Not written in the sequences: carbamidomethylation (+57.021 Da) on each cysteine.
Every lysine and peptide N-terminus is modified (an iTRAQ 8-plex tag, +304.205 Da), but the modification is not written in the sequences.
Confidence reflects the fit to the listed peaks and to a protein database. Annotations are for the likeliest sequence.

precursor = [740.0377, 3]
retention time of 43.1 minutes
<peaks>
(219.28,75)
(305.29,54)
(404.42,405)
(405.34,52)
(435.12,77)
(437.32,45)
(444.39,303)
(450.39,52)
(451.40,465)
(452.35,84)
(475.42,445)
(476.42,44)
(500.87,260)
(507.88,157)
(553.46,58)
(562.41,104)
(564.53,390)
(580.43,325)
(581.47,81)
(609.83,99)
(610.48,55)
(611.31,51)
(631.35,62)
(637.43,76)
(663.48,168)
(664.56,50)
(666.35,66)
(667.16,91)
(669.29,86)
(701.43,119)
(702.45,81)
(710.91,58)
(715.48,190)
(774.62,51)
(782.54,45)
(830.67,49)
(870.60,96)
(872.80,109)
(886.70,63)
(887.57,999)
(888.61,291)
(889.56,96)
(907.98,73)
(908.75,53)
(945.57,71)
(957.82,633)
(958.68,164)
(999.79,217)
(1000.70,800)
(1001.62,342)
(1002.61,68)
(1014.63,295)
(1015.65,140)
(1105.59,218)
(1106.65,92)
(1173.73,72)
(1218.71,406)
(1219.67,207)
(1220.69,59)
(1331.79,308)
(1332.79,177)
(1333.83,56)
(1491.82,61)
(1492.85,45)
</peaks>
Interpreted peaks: {"451.40": "y1+ +K", "580.43": "y2+ +E", "887.57": "y4+ +CM[+15.9949]", "444.39": "y4++", "1000.70": "y5+ +I", "500.87": "y5++", "637.43": "y7++ +CI", "872.80": "y11++", "907.98": "y12++ +A", "404.42": "b1+ +V", "475.42": "b2+ +A", "701.43": "b4+ +PE", "830.67": "b5+ +E", "945.57": "b6+ +D", "1105.59": "b7+ +C", "553.46": "b7++", "1218.71": "b8+ +I", "609.83": "b8++", "1331.79": "b9+ +I", "666.35": "b9++", "1491.82": "b10+ +C", "562.41": "y2-H2O+", "405.34": "b1+ isotope", "452.35": "y1+ isotope", "476.42": "b2+ isotope", "581.47": "y2+ isotope", "888.61": "y4+ isotope", "1001.62": "y5+ isotope", "1106.65": "b7+ isotope", "1219.67": "b8+ isotope", "1332.79": "b9+ isotope", "1492.85": "b10+ isotope"}
ID: VAPEEDCIICM[+15.9949]EK
ID confidence: high, 99%
Lower-ranked matches: nothing close
Modifications: oxidation on M11 | Chemical formula: C79[13C]14H156N22[15N]2O31S3 | Error: -1.3 ppm | Share of listed intensity explained: 65% | Bond coverage: 11 of 12 | Protein: E3 ubiquitin-protein ligase (Dtx2, A6J094) | Neutral mass: 2217.091 Da

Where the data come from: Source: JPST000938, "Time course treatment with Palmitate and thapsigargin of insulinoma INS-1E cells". Organism of origin: Rattus rattus. The sample: material: INS-1E insulinoma cells; strain: INS-1E. The enzyme used for digestion was trypsin. Instrument used: LTQ Orbitrap Velos. Fragmentation used: CID. Fragments were measured at unit resolution, so match them within 0.5 m/z.